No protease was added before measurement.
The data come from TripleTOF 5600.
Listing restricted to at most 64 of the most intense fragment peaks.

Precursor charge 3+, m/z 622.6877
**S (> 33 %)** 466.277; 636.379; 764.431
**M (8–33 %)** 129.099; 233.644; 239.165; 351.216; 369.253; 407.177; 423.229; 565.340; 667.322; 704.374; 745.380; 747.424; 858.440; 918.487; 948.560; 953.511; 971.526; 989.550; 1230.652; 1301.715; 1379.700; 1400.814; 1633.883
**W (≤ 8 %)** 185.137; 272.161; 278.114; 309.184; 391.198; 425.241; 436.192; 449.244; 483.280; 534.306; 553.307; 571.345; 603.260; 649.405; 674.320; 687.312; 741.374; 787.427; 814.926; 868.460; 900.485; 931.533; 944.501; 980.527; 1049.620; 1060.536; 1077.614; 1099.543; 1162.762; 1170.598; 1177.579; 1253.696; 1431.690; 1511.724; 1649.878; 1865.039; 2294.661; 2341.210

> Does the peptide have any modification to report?
No, there is none to report.

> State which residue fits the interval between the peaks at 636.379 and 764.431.
Difference 128.052, in line with glutamine (Q) (residue mass 128.059).

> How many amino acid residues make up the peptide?
17 residues.

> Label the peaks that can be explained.
272.161 -> y2, 466.277 -> y4, 233.644 -> y4++, 565.340 -> y5, 636.379 -> y6, 764.431 -> y7, 948.560 -> y9, 1049.620 -> y10, 704.374 -> b6, 918.487 -> b8, 989.550 -> b9, 1230.652 -> b11, 1301.715 -> b12, 1400.814 -> b13, 351.216 -> y3-H2O, 449.244 -> y4-NH3, 747.424 -> y7-NH3, 931.533 -> y9-NH3, 868.460 -> y16-NH3++, 687.312 -> b6-NH3, 900.485 -> b8-H2O, 971.526 -> b9-H2O, 278.114 -> NY internal, 391.198 -> NYI internal

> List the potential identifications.
LALENYITALQAVPPRP
Confidence in the match: 0.99
Other candidates: none

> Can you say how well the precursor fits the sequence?
Calculated m/z 622.6876 implies an error of +0.1 ppm.

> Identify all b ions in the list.
b6, b8, b9, b11, b12 and b13.